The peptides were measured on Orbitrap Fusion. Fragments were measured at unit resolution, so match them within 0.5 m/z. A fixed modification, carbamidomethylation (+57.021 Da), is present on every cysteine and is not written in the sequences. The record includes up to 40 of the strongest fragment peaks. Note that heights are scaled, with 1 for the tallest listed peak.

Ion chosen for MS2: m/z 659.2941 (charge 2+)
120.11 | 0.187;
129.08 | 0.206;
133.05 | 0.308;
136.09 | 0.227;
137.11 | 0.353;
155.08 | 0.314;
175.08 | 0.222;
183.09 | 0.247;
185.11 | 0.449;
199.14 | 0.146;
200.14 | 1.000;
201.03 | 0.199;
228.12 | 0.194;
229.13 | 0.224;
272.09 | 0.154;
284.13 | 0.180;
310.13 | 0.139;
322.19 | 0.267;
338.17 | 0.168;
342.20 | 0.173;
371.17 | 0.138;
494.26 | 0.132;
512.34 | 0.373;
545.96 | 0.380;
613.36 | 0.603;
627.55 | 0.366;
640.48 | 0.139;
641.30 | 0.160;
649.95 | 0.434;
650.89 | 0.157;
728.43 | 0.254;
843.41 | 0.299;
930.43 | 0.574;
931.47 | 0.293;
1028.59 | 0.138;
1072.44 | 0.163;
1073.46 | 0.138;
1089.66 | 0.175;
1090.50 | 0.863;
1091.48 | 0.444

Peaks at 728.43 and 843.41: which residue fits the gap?
The spacing comes out at 114.98. That corresponds to aspartate (D), residue mass 115.03.

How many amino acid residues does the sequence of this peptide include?
11 residues.

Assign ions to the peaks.
185.11 → y1
284.13 → y2
512.34 → y4
613.36 → y5
728.43 → y6
843.41 → y7
930.43 → y8
1090.50 → y9
545.96 → y9^2+
228.12 → b2
494.26 → y4-H2O
1072.44 → y9-H2O
371.17 → b3-NH3
200.14 → a2
649.95 → prec-H2O^2+
931.47 → y8 M+1
1091.48 → y9 M+1

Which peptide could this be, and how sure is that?
NLCSDDTPMVR(+10) (confidence 99%)

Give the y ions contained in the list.
y1, y2, y4, y5, y6, y7, y8 and y9.

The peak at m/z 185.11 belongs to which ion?
Ion: y1. m/z: 185.11. Corresponds to the last residue (R), charge 1+.

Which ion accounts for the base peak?
That peak, m/z 200.14, is a2: the first 2 residues (NL), charge 1+, minus CO.

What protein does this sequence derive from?
Serine/threonine-protein phosphatase 2A 65 kDa regulatory subunit A alpha isoform (PPP2R1A, P30153), residues 172 to 182.